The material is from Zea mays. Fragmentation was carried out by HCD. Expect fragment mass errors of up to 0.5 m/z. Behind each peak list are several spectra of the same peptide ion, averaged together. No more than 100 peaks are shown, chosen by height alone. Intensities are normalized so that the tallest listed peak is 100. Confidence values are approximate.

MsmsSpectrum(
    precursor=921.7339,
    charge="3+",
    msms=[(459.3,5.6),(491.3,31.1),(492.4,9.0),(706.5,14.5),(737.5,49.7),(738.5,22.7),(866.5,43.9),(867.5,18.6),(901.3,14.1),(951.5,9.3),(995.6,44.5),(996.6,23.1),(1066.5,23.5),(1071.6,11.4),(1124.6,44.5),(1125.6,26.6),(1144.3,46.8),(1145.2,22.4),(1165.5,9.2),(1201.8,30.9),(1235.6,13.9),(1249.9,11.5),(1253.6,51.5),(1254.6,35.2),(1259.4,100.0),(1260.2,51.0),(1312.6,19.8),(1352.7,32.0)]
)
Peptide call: VM[Oxidation]DDFDTSRNDVVEEEEFVQGMR (high, 99%)
PTMs: oxidation on M2; Chemical formula: C114H175N31O45S2; Calculated monoisotopic mass: 2762.1800 Da; Bond coverage: 11 of 22; Order not shown by the fragments: V1-M2, F5-D11, F18-V19, Q20-R23
Ion assignments: 459.3 b(4)-H2O, 491.3 y(4), 492.4 y(4) M+1, 706.5 b(12)++, 737.5 y(6), 738.5 y(6) M+1, 866.5 y(7), 867.5 y(7) M+1, 995.6 y(8), 996.6 y(8) M+1, 1066.5 b(9)-NH3, 1124.6 y(9), 1125.6 y(9) M+1, 1144.3 y(19)++, 1201.8 y(20)++, 1235.6 y(10)-H2O, 1253.6 y(10), 1254.6 y(10) M+1, 1259.4 y(21)++, 1312.6 b(11), 1352.7 y(11)